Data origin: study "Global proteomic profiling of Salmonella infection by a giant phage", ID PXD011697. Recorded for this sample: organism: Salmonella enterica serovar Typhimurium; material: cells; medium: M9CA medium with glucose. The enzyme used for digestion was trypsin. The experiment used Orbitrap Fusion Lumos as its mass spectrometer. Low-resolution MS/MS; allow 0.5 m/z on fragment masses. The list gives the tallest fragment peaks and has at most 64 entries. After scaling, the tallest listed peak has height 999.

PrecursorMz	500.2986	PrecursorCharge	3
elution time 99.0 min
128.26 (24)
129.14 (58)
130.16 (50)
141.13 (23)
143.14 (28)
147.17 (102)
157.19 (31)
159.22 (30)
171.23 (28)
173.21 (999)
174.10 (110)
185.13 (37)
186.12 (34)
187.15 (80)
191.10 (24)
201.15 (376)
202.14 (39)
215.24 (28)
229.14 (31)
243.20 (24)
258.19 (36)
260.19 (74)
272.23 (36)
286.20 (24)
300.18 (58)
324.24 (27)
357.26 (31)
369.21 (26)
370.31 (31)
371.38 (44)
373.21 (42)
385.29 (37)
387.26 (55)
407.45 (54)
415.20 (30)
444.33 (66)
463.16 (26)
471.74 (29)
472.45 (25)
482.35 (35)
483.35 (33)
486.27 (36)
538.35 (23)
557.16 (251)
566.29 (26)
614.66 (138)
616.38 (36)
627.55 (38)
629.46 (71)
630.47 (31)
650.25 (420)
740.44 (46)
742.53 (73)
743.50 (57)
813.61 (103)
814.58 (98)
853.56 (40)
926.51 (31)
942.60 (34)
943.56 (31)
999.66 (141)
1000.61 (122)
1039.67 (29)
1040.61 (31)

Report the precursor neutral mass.
Multiplying (m/z − 1.00728) by 3 gives a neutral mass of 1497.874 Da.

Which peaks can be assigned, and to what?
ion	m/z
a(2)	173.21
y(12) 2+	650.25
b(2)	201.15
y(10) 2+	557.16
y(9)	999.66
y(11) 2+	614.66
y(7)	813.61
y(1)	147.17
y(3) 2+	187.15
y(2)	260.19
y(6)	742.53
y(5)	629.46
y(4)	444.33
y(1)-H2O	129.14
b(4)	387.26
y(7) 2+	407.45
y(3)	373.21
b(3)	272.23
y(8)	942.60
y(5) 13C	630.47
b(4)-H2O	369.21
y(2)-NH3	243.20

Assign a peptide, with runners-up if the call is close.
SLADIGEALK[+57.0215]AIIK (prob. 90%)

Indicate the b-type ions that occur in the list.
b2, b3 and b4.